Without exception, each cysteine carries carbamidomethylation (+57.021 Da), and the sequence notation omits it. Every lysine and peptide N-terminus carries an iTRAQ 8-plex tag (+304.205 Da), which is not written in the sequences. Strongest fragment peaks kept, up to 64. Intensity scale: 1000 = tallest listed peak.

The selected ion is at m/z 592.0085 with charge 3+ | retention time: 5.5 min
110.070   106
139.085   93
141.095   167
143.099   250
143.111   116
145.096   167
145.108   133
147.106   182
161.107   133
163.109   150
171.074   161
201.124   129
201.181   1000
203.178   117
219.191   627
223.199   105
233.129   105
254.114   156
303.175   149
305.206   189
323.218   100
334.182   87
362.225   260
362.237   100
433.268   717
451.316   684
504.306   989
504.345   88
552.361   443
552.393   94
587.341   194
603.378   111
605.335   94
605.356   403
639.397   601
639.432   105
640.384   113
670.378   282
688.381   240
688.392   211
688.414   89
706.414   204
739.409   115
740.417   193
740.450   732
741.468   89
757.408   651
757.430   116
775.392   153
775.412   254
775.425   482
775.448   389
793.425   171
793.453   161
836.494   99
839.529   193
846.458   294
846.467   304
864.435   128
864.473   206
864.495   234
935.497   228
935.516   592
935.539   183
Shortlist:
#1 GAATTSAAVTSTK, probability 0.99
Precursor mass error: -3.2 ppm | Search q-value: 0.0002 | Measured neutral mass: 1773.004 Da | Order not fixed by the main ion series: none
Matched peaks: 201.124 int VT, 362.237 b1, 433.268 b2, 451.316 y1, 504.306 b3, 552.361 y2, 587.341 b4-H2O, 605.356 b4, 639.397 y3, 688.392 b5-H2O, 706.414 b5, 740.450 y4, 775.425 b6-H2O, 793.425 b6, 839.529 y5, 846.458 b7-H2O, 864.473 b7, 935.516 b8

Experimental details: The origin of the sample is Arachis hypogaea. Sample details: run type: fraction series; material: shell; extract: high-pH reversed-phase peptide fraction; itraq channels: mixed treatment conditions. Cleaved with trypsin. Data were collected on TripleTOF 5600.